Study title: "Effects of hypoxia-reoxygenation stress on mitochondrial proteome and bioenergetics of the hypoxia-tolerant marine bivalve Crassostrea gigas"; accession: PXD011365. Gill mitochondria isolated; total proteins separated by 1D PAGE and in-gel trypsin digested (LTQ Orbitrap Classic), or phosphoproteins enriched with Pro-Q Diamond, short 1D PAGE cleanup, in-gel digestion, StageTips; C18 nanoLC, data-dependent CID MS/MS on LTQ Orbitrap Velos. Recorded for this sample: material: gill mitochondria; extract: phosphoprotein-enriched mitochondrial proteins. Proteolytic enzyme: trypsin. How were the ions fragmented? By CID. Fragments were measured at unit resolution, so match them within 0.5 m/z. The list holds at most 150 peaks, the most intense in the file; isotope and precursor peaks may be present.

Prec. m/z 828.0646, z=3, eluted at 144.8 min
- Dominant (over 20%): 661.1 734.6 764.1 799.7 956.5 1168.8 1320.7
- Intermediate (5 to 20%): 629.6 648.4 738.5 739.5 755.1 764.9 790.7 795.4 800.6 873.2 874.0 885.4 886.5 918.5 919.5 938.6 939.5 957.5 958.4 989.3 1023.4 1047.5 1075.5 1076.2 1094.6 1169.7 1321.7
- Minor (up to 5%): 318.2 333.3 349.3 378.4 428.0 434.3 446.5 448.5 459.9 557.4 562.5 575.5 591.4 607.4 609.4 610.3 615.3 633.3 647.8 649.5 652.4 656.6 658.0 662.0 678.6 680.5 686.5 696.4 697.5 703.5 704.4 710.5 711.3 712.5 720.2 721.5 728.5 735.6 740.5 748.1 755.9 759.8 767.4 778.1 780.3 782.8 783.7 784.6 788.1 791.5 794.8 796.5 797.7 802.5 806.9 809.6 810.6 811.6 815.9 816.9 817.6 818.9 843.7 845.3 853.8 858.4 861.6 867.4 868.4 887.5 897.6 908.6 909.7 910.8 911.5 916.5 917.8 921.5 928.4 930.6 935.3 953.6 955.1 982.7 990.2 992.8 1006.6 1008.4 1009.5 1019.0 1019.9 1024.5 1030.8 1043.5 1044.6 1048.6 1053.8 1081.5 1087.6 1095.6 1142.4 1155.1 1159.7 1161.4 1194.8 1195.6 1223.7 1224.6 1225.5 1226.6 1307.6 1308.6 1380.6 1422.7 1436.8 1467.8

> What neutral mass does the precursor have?
A neutral mass of 2481.172 Da follows from (m/z − 1.00728) × 3.

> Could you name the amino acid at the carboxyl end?
K, lysine.

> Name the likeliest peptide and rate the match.
1) FMVQTMFAPDGPIESQEQLWK, 99%

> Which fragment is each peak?
333.3 (y2+); 658.0 (y11++); 703.5 (y5+); 738.5 (b6+); 739.5 (b6+ isotope); 755.1 (y13-H2O++); 764.1 (y13++); 790.7 (y14-H2O++ or y14-NH3++); 799.7 (y14++); 867.4 (b7-H2O+); 873.2 (y15++); 885.4 (b7+); 886.5 (b7+ isotope); 918.5 (y7+); 919.5 (y7+ isotope); 938.6 (y16++); 956.5 (b8+); 957.5 (b8+ isotope); 1047.5 (y8+); 1048.6 (y8+ isotope); 1168.8 (b20++)